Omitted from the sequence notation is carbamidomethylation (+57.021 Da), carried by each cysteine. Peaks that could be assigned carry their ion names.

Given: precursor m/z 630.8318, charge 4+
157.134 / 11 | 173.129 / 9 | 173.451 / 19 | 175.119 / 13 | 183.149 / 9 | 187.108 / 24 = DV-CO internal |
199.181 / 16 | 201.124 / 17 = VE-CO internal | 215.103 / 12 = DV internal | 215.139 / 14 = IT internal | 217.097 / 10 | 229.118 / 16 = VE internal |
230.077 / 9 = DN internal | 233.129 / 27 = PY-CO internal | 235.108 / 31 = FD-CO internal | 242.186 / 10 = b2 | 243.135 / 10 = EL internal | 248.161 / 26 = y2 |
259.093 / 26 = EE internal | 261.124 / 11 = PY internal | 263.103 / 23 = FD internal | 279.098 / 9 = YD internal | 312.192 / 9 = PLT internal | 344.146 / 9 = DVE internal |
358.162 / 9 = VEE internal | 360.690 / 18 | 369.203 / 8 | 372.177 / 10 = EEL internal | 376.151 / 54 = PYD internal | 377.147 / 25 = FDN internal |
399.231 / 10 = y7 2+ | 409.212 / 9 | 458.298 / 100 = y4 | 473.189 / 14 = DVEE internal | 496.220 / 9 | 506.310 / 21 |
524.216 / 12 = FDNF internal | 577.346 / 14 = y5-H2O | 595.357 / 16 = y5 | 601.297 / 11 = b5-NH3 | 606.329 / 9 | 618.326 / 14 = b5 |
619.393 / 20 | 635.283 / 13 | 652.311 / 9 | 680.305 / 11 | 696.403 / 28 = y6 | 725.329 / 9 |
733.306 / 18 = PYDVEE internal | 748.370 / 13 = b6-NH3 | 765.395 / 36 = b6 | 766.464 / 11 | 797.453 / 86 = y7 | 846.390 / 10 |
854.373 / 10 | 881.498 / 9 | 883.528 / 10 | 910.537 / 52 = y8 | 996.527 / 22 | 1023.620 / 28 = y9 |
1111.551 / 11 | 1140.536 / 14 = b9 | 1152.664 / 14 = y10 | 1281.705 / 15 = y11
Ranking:
  IKFDNFPYDVEELITTHPLTK (99%)
Modified residues: none
Chemical formula: C118H178N26O35
Calculated mass: 2519.2948 Da
Error: +1.3 ppm
Backbone bonds with an ion: 13 of 20
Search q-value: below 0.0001
From protein: Uncharacterized protein (HMPREF0397_1600, D5REG5)
Taxon: Fusobacterium nucleatum
Precursor neutral mass: 2519.298 Da
Residues whose order the peaks leave open: I1-K2, F3-N5, P7-D9, P18-L19, T20-K21

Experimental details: The analysed material came from Fusobacterium nucleatum subsp. nucleatum ATCC 23726. The protease used was trypsin. The instrument in this experiment was Orbitrap Fusion; ions were fragmented by HCD.